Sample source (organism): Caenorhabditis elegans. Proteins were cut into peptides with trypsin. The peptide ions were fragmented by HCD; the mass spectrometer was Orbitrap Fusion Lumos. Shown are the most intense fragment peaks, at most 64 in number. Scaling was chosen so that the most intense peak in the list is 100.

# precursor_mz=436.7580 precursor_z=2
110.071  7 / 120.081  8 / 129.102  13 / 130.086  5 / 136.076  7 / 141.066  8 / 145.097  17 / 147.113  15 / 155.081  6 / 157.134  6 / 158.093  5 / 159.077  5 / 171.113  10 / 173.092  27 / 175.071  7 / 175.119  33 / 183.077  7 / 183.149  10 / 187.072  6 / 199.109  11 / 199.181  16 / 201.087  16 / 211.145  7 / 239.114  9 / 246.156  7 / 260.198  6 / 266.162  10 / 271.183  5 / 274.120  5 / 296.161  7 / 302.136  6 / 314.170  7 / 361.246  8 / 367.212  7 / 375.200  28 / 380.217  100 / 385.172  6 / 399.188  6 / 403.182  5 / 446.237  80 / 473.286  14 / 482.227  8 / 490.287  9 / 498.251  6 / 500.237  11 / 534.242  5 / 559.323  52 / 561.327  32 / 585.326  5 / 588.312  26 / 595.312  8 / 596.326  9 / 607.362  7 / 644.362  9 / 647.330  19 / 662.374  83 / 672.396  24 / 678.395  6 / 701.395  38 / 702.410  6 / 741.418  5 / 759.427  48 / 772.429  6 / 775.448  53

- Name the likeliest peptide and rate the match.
  LPTAETLK
P(correct): 99%

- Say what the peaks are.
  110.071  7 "n/a" / 120.081  8 "n/a" / 129.102  13 "y1-18" / 130.086  5 "y1-17" / 136.076  7 "n/a" / 141.066  8 "n/a" / 145.097  17 "n/a" / 147.113  15 "y1" / 155.081  6 "n/a" / 157.134  6 "n/a" / 158.093  5 "n/a" / 159.077  5 "n/a" / 171.113  10 "n/a" / 173.092  27 "n/a" / 175.071  7 "n/a" / 175.119  33 "n/a" / 183.077  7 "n/a" / 183.149  10 "a2" / 187.072  6 "n/a" / 199.109  11 "n/a" / 199.181  16 "n/a" / 201.087  16 "n/a" / 211.145  7 "b2" / 239.114  9 "n/a" / 246.156  7 "n/a" / 260.198  6 "y2" / 266.162  10 "n/a" / 271.183  5 "n/a" / 274.120  5 "n/a" / 296.161  7 "n/a" / 302.136  6 "internal TAE" / 314.170  7 "n/a" / 361.246  8 "y3" / 367.212  7 "n/a" / 375.200  28 "n/a" / 380.217  100 "y7^2+" / 385.172  6 "n/a" / 399.188  6 "internal PTAE" / 403.182  5 "internal TAET" / 446.237  80 "n/a" / 473.286  14 "n/a" / 482.227  8 "n/a" / 490.287  9 "y4" / 498.251  6 "n/a" / 500.237  11 "internal PTAET" / 534.242  5 "n/a" / 559.323  52 "n/a" / 561.327  32 "y5" / 585.326  5 "n/a" / 588.312  26 "n/a" / 595.312  8 "b6-18" / 596.326  9 "n/a" / 607.362  7 "n/a" / 644.362  9 "y6-18" / 647.330  19 "n/a" / 662.374  83 "y6" / 672.396  24 "n/a" / 678.395  6 "n/a" / 701.395  38 "n/a" / 702.410  6 "n/a" / 741.418  5 "y7-18" / 759.427  48 "y7" / 772.429  6 "n/a" / 775.448  53 "n/a"